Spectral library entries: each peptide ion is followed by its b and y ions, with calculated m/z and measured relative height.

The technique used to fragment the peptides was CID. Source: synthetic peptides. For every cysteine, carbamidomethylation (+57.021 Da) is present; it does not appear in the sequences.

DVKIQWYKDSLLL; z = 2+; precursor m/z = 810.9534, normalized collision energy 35
245.186/4 (y2+)
343.198/6 (b3+)
358.270/4 (y3+)
385.713/4 (b6++)
426.247/6 (y7++)
445.302/7 (y4+)
456.282/28 (b4+)
467.245/6 (b7++)
519.287/2 (y8++)
531.293/5 (b8++)
560.329/5 (y5+)
583.316/7 (y9++)
584.340/38 (b5+)
588.806/11 (b9++)
632.322/10 (b10++)
639.858/7 (y10++)
688.424/58 (y6+)
703.906/44 (y11++)
745.406/100 (b12++)
753.440/70 (y12++)
770.420/58 (b6+)
851.487/33 (y7+)
933.483/49 (b7+)
1037.567/32 (y8+)
1061.578/19 (b8+)
1165.625/32 (y9+)
1176.605/15 (b9+)
1263.637/5 (b10+)
1278.709/23 (y10+)
1376.721/23 (b11+)
1406.804/2 (y11+)

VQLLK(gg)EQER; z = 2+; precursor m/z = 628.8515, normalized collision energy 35
228.134/44 (b2+)
304.162/12 (y2+)
341.218/41 (b3+)
402.204/6 (y5++)
432.220/20 (y3+)
454.302/12 (b4+)
458.746/4 (y6++)
515.288/53 (y7++)
561.263/59 (y4+)
579.317/9 (y8++)
696.440/26 (b5+)
803.401/74 (y5+)
825.483/11 (b6+)
916.485/65 (y6+)
953.541/8 (b7+)
1029.569/100 (y7+)
1082.584/9 (b8+)

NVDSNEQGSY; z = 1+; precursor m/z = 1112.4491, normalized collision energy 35
329.146/1 (b3+)
416.178/3 (b4+)
454.193/17 (y4+)
530.221/7 (b5+)
583.236/11 (y5+)
659.263/69 (b6+)
697.279/17 (y6+)
784.311/21 (y7+)
787.322/75 (b7+)
844.343/36 (b8+)
899.338/37 (y8+)
931.375/100 (b9+)
998.406/9 (y9+)

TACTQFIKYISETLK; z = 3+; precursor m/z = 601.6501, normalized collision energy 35
491.284/4 (y8++)
547.826/2 (y9++)
557.273/2 (b9++)
577.319/7 (y5+)
621.361/2 (y10++)
685.390/2 (y11++)
690.403/2 (y6+)
735.914/9 (y12++)
815.929/100 (y13++)
822.381/1 (b7+)
851.448/6 (y14++)
853.467/3 (y7+)

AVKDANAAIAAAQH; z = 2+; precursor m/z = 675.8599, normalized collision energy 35
284.135/4 (y2+)
299.208/3 (b3+)
355.172/14 (y3+)
371.198/2 (b8++)
414.235/13 (b4+)
426.210/21 (y4+)
427.740/2 (b9++)
463.259/3 (b10++)
469.246/1 (y10++)
485.272/11 (b5+)
497.247/52 (y5+)
498.777/8 (b11++)
526.760/2 (y11++)
534.296/1 (b12++)
590.807/100 (y12++)
598.325/3 (b13++)
599.315/11 (b6+)
610.331/32 (y6+)
640.341/9 (y13++)
681.368/13 (y7+)
741.389/13 (b8+)
752.405/25 (y8+)
854.473/31 (b9+)
866.448/26 (y9+)
925.510/18 (b10+)
937.485/23 (y10+)
996.547/20 (b11+)
1052.512/45 (y11+)
1067.584/13 (b12+)
1180.607/7 (y12+)
1195.643/30 (b13+)

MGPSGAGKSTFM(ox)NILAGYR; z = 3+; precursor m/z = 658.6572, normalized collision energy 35
286.122/2 (b3+)
373.154/4 (b4+)
395.204/19 (y3+)
430.175/6 (b5+)
466.241/32 (y4+)
477.247/13 (y8++)
501.213/13 (b6+)
511.242/6 (b11++)
550.781/11 (y9++)
558.234/6 (b7+)
579.325/100 (y5+)
584.760/15 (b12++)
601.305/11 (y10++)
641.781/13 (b13++)
644.821/6 (y11++)
686.329/4 (b8+)
692.409/6 (y6+)
698.323/60 (b14++)
708.869/2 (y12++)
737.380/36 (y13++)
754.865/21 (b15++)
772.898/19 (y14++)
773.361/9 (b9+)
790.384/6 (b16++)
801.409/47 (y15++)
806.452/15 (y7+)
818.895/6 (b17++)
844.925/19 (y16++)
874.409/4 (b10+)
893.451/17 (y17++)
900.426/2 (b18++)
921.962/34 (y18++)
953.487/9 (y8+)
1021.477/2 (b11+)
1168.513/4 (b12+)

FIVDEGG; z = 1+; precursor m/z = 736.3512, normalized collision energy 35
261.160/10 (b2+)
262.103/3 (y3+)
360.228/9 (b3+)
377.130/15 (y4+)
475.255/29 (b4+)
476.199/35 (y5+)
604.298/100 (b5+)
661.319/45 (b6+)

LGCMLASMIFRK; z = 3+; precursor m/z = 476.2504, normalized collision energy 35
171.113/4 (b2+)
331.143/5 (b3+)
347.707/1 (y5++)
391.223/4 (y6++)
426.742/5 (y7++)
450.282/5 (y3+)
462.184/7 (b4+)
483.284/3 (y8++)
548.804/17 (y9++)
563.366/4 (y4+)
575.268/2 (b5+)
628.819/44 (y10++)
657.330/100 (y11++)
781.439/1 (y6+)

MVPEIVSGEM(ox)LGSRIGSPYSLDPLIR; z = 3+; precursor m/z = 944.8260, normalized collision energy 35
498.340/69 (y4+)
537.303/46 (y9++)
570.296/8 (b5+)
580.819/15 (y10++)
613.367/35 (y5+)
669.364/12 (b6+)
726.451/15 (y6+)
743.922/19 (y13++)
751.871/54 (b14++)
756.396/19 (b7+)
787.438/23 (y14++)
808.413/12 (b15++)
813.417/23 (b8+)
815.949/12 (y15++)
836.923/50 (b16++)
872.491/23 (y16++)
880.440/65 (b17++)
976.546/12 (y8+)
1010.530/23 (y18++)
1039.041/42 (y19++)
1054.014/31 (b20++)
1073.599/100 (y9+)
1082.557/65 (y20++)
1110.556/35 (b21++)
1132.091/54 (y21++)
1160.631/38 (y10+)
1168.069/31 (b22++)
1188.633/23 (y22++)
1202.580/4 (b11+)
1217.652/50 (y11+)
1253.155/8 (y23++)
1259.601/8 (b12+)
1273.137/4 (b24++)
1329.680/15 (b25++)
1330.737/35 (y12+)
1759.872/8 (b17+)

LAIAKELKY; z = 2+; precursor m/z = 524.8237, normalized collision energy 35
182.081/13 (y1+)
185.128/27 (b2+)
298.213/14 (b3+)
310.176/11 (y2+)
340.703/2 (y5++)
369.250/8 (b4+)
376.221/3 (y6++)
423.260/24 (y3+)
432.763/100 (y7++)
434.287/23 (b8++)
468.282/40 (y8++)
497.345/8 (b5+)
552.303/9 (y4+)
626.387/29 (b6+)
680.398/22 (y5+)
739.471/35 (b7+)
751.435/47 (y6+)
864.519/32 (y7+)
867.566/17 (b8+)
935.556/4 (y8+)

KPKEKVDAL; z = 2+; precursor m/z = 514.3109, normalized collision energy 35
203.139/15 (y2+)
226.155/37 (b2+)
318.166/6 (y3+)
337.690/6 (y6++)
354.250/4 (b3+)
355.732/2 (b6++)
401.737/9 (y7++)
413.245/74 (b7++)
417.234/6 (y4+)
448.764/100 (b8++)
450.263/65 (y8++)
483.293/18 (b4+)
545.329/10 (y5+)
611.388/12 (b5+)
674.372/21 (y6+)
710.456/16 (b6+)
802.467/54 (y7+)
825.483/18 (b7+)
899.520/85 (y8+)